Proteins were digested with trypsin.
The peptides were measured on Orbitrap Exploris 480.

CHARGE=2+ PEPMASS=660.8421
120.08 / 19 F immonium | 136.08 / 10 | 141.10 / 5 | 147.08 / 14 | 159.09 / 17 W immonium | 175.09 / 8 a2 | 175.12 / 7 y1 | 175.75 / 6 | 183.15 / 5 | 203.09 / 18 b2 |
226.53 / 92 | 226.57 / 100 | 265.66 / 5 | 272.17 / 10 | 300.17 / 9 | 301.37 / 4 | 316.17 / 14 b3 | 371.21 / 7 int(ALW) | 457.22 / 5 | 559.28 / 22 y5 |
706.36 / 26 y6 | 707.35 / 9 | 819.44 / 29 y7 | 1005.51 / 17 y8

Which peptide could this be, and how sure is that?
{"MALWLFPEGTR": 0.99}

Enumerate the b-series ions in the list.
b2 and b3.